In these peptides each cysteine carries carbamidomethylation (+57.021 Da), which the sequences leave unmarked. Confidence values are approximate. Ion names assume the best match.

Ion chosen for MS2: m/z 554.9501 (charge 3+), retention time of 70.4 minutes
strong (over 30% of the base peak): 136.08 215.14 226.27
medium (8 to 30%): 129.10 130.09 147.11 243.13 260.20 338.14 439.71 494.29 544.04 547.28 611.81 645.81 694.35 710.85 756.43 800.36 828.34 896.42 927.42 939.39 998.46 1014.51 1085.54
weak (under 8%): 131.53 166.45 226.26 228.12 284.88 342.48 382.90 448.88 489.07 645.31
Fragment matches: 147.11 [y1]; 260.20 [y2]; 494.29 [y4]; 756.43 [y6]; 1014.51 [y8]; 1085.54 [y9]; 611.81 [y10 2+]; 710.85 [y12 2+]; 243.13 [b2]; 129.10 [y1-H2O]; 130.09 [y1-NH3]; 215.14 [a2]; 338.14 [internal-HAE]; 136.08 [immonium Y]
Best match: LEPTHAEEYVAYLK (99%)
Molecular formula: C77H115N17O24
Monoisotopic mass: 1661.8301 Da
Precursor mass error: -1.0 ppm
Bonds covered: 8 of 13

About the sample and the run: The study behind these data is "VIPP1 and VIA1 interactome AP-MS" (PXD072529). Species in the dataset: Synechocystis sp. PCC 6803 and Chlamydomonas reinhardtii. Sample conditions: extract: co-immunoprecipitation eluate, in-gel trypsin digest. The peptides come from proteins digested with trypsin. Fragmentation type: HCD.